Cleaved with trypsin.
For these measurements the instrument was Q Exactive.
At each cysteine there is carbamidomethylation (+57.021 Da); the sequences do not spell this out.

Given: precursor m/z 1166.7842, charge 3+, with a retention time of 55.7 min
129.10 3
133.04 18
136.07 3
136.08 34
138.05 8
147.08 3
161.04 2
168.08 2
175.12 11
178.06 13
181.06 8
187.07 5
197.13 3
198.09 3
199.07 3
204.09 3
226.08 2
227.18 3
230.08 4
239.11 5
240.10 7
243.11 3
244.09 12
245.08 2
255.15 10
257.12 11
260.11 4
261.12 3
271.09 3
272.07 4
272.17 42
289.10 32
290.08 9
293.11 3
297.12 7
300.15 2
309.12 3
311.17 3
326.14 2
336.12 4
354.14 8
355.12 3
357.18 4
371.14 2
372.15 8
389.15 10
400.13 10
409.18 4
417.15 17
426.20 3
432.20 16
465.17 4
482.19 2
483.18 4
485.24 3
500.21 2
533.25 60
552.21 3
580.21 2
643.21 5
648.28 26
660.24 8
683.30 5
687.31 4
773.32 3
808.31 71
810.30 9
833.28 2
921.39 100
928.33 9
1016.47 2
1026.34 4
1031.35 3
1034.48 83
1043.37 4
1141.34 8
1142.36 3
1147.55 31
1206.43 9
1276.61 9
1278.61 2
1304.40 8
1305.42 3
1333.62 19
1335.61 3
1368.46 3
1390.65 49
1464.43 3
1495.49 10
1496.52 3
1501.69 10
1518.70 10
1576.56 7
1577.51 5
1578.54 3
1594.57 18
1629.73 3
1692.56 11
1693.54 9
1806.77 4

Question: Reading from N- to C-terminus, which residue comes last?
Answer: Arginine (R)

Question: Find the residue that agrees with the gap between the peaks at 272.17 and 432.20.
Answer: Delta = 160.03; match: cysteine (C) with carbamidomethylation (residue mass 160.03).

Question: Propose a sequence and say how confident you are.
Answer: DGYET[Phospho]DHQDYCEVCQQGGEIILCDTCPR
Chance of being right: 99%

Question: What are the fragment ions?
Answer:
| m/z | ion |
|---|---|
| 175.12 | y1 |
| 272.17 | y2 |
| 432.20 | y3 |
| 533.25 | y4 |
| 648.28 | y5 |
| 808.31 | y6 |
| 921.39 | y7 |
| 1034.48 | y8 |
| 1147.55 | y9 |
| 1276.61 | y10 |
| 1333.62 | y11 |
| 1390.65 | y12 |
| 1518.70 | y13 |
| 1806.77 | y15 |
| 336.12 | b3 |
| 465.17 | b4 |
| 1026.34 | b8 |
| 1141.34 | b9 |
| 1304.40 | b10 |
| 1464.43 | b11 |
| 1692.56 | b13 |
| 255.15 | y2-NH3 |
| 1016.47 | y8-H2O |
| 687.31 | y12-NH3++ |
| 1501.69 | y13-NH3 |
| 1629.73 | y14-NH3 |
| 928.33 | b8-H3PO4 |
| 1043.37 | b9-H3PO4 |
| 1206.43 | b10-H3PO4 |
| 1495.49 | b12-H3PO4 |
| 1594.57 | b13-H3PO4 |
| 187.07 | GE internal |
| 227.18 | II internal |
| 243.11 | QGG internal |
| 244.09 | QD internal |
| 257.12 | QQ internal |
| 260.11 | VC internal |
| 272.07 | CE-H2O internal |
| 289.10 | CQ internal |
| 290.08 | CE internal |
| 293.11 | YE internal |
| 300.15 | GEI internal |
| 357.18 | GGEI internal |
| 371.14 | CEV-H2O internal |
| 372.15 | QGGE internal |
| 389.15 | CEV internal |
| 417.15 | CQQ internal |
| 552.21 | YCEV internal |
| 133.04 | C(cam) immonium |
| 136.08 | Y immonium |

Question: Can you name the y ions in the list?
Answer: y1, y2, y3, y4, y5, y6, y7, y8, y9, y10, y11, y12, y13 and y15.

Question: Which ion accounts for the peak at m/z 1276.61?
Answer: The signal at m/z 1276.61 corresponds to y10, namely the last 10 residues (EIILCDTCPR), charge 1+.